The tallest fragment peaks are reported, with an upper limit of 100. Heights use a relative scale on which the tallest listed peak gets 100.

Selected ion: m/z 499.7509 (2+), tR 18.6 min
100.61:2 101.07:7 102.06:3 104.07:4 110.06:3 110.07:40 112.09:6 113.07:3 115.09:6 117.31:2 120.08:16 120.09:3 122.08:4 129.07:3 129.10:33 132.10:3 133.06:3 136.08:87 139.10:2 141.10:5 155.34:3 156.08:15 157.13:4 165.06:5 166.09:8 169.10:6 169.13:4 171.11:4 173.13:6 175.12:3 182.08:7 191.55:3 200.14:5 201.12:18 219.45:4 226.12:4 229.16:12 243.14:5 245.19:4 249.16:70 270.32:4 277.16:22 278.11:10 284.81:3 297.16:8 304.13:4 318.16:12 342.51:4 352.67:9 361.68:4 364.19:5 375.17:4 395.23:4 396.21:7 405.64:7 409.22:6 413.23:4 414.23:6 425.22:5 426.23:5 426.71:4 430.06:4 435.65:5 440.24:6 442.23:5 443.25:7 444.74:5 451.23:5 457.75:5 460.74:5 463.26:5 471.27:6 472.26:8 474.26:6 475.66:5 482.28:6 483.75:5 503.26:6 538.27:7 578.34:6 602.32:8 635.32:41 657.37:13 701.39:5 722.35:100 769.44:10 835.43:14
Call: YLSPSREF
Estimated probability: 99%
PTMs: none; Calculated mass: 997.4869 Da; Intensity explained: 51%; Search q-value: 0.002; Cleavage: one end was not made by the enzyme; Stretches of unproven order: R6-E7
Ions assigned: 102.06 Imm-E; 112.09 Imm-R-NH3; 120.08 Imm-F; 136.08 Imm-Y; 166.09 y1; 173.13 internal LS-CO; 201.12 internal LS; 249.16 a2; 277.16 b2; 318.16 y5++; 352.67 y6-H2O++; 361.68 y6++; 364.19 b3; 409.22 y7-H2O++; 451.23 y3; 538.27 y4; 635.32 y5; 722.35 y6; 835.43 y7

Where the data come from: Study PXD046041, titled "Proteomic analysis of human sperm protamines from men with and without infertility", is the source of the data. The material is from Homo sapiens. Sample conditions: material: sperm; extract: acid-extracted protamines, gel bands of protamine 1 and 2. Proteins were digested with chymotrypsin. Tandem mass spectra were obtained on Orbitrap Fusion Lumos.